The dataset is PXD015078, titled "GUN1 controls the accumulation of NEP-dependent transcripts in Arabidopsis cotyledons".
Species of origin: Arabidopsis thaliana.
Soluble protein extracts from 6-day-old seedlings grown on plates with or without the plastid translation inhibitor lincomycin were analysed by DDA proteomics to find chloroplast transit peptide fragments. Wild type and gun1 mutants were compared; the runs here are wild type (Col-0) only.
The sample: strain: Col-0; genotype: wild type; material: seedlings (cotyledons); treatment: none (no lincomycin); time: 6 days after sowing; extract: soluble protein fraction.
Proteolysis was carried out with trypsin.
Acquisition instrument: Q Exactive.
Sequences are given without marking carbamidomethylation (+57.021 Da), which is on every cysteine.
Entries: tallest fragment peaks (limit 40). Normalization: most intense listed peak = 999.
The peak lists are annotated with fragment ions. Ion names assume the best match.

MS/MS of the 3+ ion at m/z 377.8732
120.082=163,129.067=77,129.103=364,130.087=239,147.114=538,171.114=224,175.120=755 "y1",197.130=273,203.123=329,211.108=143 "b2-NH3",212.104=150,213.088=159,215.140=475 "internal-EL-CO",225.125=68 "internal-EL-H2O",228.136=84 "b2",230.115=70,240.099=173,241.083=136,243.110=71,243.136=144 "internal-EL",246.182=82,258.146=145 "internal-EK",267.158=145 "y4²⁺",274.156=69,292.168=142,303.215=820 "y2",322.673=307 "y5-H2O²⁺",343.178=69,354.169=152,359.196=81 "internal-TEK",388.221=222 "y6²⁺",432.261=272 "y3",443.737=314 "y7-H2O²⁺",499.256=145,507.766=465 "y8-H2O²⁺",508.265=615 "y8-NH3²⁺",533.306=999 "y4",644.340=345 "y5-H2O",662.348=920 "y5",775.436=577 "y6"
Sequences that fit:
* VQELETEKR | very high, 99%
Modifications: none; Calculated mass: 1130.5932 Da; Precursor error: +4.1 ppm; Share of listed intensity explained: 69%; Bond coverage: 7 of 8; Neutral mass: 1130.598 Da; Residues whose order the peaks leave open: V1-Q2